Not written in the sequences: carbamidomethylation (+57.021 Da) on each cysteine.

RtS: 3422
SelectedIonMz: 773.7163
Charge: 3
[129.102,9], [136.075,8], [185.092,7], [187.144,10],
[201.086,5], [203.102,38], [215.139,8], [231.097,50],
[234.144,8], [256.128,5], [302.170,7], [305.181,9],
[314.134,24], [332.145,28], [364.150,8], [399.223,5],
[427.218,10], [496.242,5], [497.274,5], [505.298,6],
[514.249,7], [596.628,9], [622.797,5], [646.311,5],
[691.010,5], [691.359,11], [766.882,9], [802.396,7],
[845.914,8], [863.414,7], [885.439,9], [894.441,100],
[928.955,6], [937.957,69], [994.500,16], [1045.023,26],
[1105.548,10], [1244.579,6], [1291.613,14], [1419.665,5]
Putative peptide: TETLSPSALQGEGGKGDGESLASK
Posterior probability: 99%
Formula: C95H159N27O40; Theoretical neutral mass: 2318.1238 Da; Mass error: +1.4 ppm; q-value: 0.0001; Protein match: Phosphoglycerate kinase (AXG93_1543s1030, A0A176VXE6); Precursor neutral mass: 2318.127 Da
What each peak is:
  129.102 y1-H2O
  185.092 internal-SP
  187.144 internal-TL-CO
  203.102 a2
  215.139 internal-TL
  231.097 b2
  234.144 y2
  256.128 internal-PSA
  302.170 internal-TLS
  305.181 y3
  314.134 b3-H2O
  332.145 b3
  399.223 internal-TLSP
  427.218 b4-H2O
  497.274 internal-PSALQ
  505.298 y5
  514.249 b5-H2O
  646.311 y14++
  691.359 y7
  766.882 y16++
  802.396 y17++
  845.914 y18++
  863.414 y9
  885.439 y19-H2O++
  894.441 y19++
  928.955 y20-H2O++
  937.957 y20++
  994.500 y21++
  1045.023 y22++
  1105.548 y12
  1291.613 y14
  1419.665 y15

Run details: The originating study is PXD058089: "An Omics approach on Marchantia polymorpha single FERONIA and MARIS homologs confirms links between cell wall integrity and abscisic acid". Source species: Marchantia polymorpha. Sample conditions: run type: fraction series; material: thallus with rhizoids; pooled conditions: Tak-1, Tak-2, Mpfer-1, Mpmri-1; extract: strong cation exchange fractionation; fraction: SCX fraction 5. Proteins were cut into peptides with trypsin. Precursors were fragmented using HCD; instrument: Q Exactive Plus.